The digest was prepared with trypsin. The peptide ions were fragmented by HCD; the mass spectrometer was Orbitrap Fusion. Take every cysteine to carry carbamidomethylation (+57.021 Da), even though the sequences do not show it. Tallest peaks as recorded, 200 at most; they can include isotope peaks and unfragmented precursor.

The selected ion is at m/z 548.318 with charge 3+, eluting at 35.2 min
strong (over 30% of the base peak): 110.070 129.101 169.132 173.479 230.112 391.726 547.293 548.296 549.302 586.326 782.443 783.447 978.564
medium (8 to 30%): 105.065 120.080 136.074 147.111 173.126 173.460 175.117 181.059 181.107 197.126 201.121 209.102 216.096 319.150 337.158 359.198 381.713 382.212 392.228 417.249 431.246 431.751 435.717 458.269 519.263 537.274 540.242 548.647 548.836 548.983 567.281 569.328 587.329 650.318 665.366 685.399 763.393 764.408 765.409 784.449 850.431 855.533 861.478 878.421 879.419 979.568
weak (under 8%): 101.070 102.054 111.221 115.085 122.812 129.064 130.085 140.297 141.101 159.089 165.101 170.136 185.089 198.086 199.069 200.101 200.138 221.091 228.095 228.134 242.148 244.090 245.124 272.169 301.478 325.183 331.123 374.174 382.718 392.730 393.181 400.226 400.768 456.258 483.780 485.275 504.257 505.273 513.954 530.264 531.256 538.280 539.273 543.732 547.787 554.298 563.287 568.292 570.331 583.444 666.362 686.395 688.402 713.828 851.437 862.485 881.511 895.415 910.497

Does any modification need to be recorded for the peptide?
None.

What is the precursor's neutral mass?
It comes to 1641.932 Da, via (m/z − 1.00728) × 3.

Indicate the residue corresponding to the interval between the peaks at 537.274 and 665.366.
Gap 128.092: lysine (K), residue mass 128.095.

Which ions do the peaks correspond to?
175.117 y1 +R
272.169 y2 +P
359.198 y3 +S
458.269 y4 +V
586.326 y5 +Q
685.399 y6 +V
782.443 y7 +P
391.726 y7^2
881.511 y8 +V
978.564 y9 +P
209.102 b2 +HA
337.158 b3 +Q
537.274 b5 +SL
665.366 b6 +K
381.713 b7^2 +P
861.478 b8 +V
431.246 b8^2
319.150 b3-18
519.263 b5-18
181.107 a2
169.132 int(PV-28)
173.126 int(SL-28)
185.089 int(SP)
197.126 int(PV)
198.086 int(QS-18)
200.101 int(AQ)
200.138 int(VQ-28)
201.121 int(SL)
216.096 int(QS)
228.134 int(VQ)
325.183 int(PVQ)
101.070 imm Q
110.070 imm H
170.136 int(PV-28)+i
382.212 b7^2+i
392.228 y7^2+i
392.730 y7^2+2i
431.751 b8^2+i
538.280 b5+i
587.329 y5+i
783.447 y7+i
784.449 y7+2i
862.485 b8+i
979.568 y9+i

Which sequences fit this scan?
HAQSLKPVPVQVSPR
Conf.: very high

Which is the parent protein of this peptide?
Steryl-sulfatase isoform X1 (ROHU_013677, A0A498L8T2), residues 1058 to 1072; it is shared, with other genes numbering 1.

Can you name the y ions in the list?
y1, y2, y3, y4, y5, y6, y7, y8 and y9.

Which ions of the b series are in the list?
b2, b3, b5, b6, b7 and b8.